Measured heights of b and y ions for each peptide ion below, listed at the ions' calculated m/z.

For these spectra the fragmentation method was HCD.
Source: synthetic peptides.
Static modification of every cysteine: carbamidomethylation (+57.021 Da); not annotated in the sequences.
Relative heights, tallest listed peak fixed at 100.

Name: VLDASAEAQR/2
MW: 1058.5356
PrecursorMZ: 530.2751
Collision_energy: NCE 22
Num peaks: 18
175.119 3 y1
213.160 44 b2
303.178 3 y2
328.187 19 b3
374.215 6 y3
399.224 10 b4
424.199 3 y8(2+)
480.741 9 y9(2+)
486.256 5 b5
503.257 11 y4
557.293 3 b6
574.294 17 y5
661.326 31 y6
686.336 2 b7
732.363 18 y7
757.373 1 b8
847.390 100 y8
960.474 6 y9

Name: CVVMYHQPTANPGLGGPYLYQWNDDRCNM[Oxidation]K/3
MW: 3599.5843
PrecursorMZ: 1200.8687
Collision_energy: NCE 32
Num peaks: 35
147.113 7 y1
260.106 55 b2
294.148 9 y2
359.175 54 b3
420.179 7 y6(2+)
490.215 14 b4
651.292 13 b11(2+)
653.279 11 b5
691.782 7 y10(2+)
724.323 17 y5
728.329 15 b13(2+)
773.314 14 y11(2+)
790.337 38 b6
829.856 11 y12(2+)
839.350 22 y6
841.893 11 b16(2+)
890.419 10 b17(2+)
918.396 100 b7
959.914 13 y14(2+)
988.425 17 y15(2+)
1016.936 18 y16(2+)
1068.420 18 y8
1110.024 9 b20(2+)
1150.515 39 y19(2+)
1187.534 17 b10
1254.499 25 y9
1301.577 74 b11
1342.105 36 y23(2+)
1382.558 19 y10
1455.651 10 b13
1474.664 15 y25(2+)
1545.621 16 y11
1568.735 14 b14
1625.756 15 b15
1682.778 9 b16

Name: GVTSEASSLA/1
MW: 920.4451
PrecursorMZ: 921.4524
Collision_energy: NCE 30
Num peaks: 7
157.097 39 b2
258.145 50 b3
345.177 50 b4
474.219 89 b5
545.257 100 b6
632.289 61 b7
719.321 42 b8

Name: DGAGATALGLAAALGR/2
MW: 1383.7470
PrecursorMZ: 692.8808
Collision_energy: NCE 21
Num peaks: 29
173.056 3 b2
175.119 2 y1
232.140 16 y2
244.093 7 b3
301.114 7 b4
345.224 12 y3
372.151 28 b5
416.262 17 y4
473.199 17 b6
487.299 26 y5
544.236 26 b7
558.336 33 y6
571.338 5 y13(2+)
606.857 3 y14(2+)
657.320 44 b8
671.420 19 y7
714.342 11 b9
728.441 100 y8
827.426 14 b10
841.525 51 y9
898.463 13 b11
912.562 35 y10
969.500 9 b12
1013.610 46 y11
1040.537 7 b13
1084.647 6 y12
1141.669 8 y13
1153.621 6 b14
1210.643 1 b15

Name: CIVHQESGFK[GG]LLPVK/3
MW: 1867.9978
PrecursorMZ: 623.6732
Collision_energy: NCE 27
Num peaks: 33
147.113 34 y1
246.181 6 y2
274.122 22 b2
319.658 3 b5(2+)
343.234 100 y3
373.190 6 b3
384.179 4 b6(2+)
406.274 15 y6(2+)
427.695 6 b7(2+)
456.206 5 b8(2+)
456.318 30 y4
479.808 17 y7(2+)
508.319 10 y8(2+)
510.249 7 b4
551.835 11 y9(2+)
569.402 41 y5
638.308 10 b5
650.809 22 b10(2+)
707.351 21 b11(2+)
748.915 32 y12(2+)
763.893 27 b12(2+)
767.350 21 b6
798.449 51 y13(2+)
811.540 25 y6
854.383 10 b7
854.991 5 y14(2+)
861.953 16 b14(2+)
911.404 23 b8
958.608 9 y7
1015.630 7 y8
1058.472 27 b9
1102.662 7 y9
1359.763 4 y11

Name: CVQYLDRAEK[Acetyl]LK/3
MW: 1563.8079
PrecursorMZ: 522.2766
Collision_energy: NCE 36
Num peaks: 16
147.113 73 y1
260.106 38 b2
260.197 30 y2
388.165 11 b3
393.745 25 y6(2+)
430.302 15 y3
451.259 17 y7(2+)
507.801 39 y8(2+)
589.332 74 y9(2+)
630.382 4 y5
653.362 100 y10(2+)
702.896 35 y11(2+)
786.483 13 y6
901.510 14 y7
1014.594 26 y8
1177.658 19 y9

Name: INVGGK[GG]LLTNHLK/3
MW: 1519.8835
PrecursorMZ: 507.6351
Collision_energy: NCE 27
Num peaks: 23
147.113 11 y1
228.134 52 b2
260.197 11 y2
327.203 7 b3
342.195 2 b6(2+)
363.219 4 y6(2+)
397.256 6 y3
398.737 2 b7(2+)
455.279 2 b8(2+)
511.299 9 y4
540.830 8 y8(2+)
569.341 26 y9(2+)
597.851 74 y10(2+)
612.346 37 y5
631.354 3 b11(2+)
647.385 100 y11(2+)
683.383 4 b6
704.407 82 y12(2+)
725.430 32 y6
796.468 4 b7
838.515 25 y7
1137.674 2 y9
1194.695 8 y10